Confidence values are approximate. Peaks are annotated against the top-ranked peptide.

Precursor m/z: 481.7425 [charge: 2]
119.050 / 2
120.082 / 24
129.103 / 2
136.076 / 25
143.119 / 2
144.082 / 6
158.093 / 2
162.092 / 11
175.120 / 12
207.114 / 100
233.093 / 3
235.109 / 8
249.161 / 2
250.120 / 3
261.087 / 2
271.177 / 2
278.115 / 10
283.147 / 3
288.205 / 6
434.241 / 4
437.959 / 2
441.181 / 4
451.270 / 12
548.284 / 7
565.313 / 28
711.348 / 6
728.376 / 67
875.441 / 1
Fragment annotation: [(207.114, "a2"), (728.376, "y5"), (565.313, "y4"), (136.076, "imm(Y)"), (120.082, "imm(F)"), (451.270, "y3"), (175.120, "y1"), (278.115, "internal-YN"), (235.109, "b2"), (548.284, "y4-NH3"), (711.348, "y5-NH3"), (288.205, "y2"), (441.181, "internal-YNY"), (434.241, "y3-NH3"), (250.120, "internal-YN-CO"), (158.093, "y1-NH3"), (271.177, "y2-NH3"), (875.441, "y6")]
Putative peptide: SFYNYLR [99%]
Modified residues: none
Chemical formula: C46H63N11O12
Calculated monoisotopic mass: 961.4658 Da
Mass error: +4.9 ppm
Intensity explained: 90%
Cleavages seen: 6 of 6
Protein: DmX-like protein 2 (DMXL2, Q8TDJ6)
Neutral mass: 961.470 Da

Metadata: Species: Homo sapiens. Frag. method: HCD.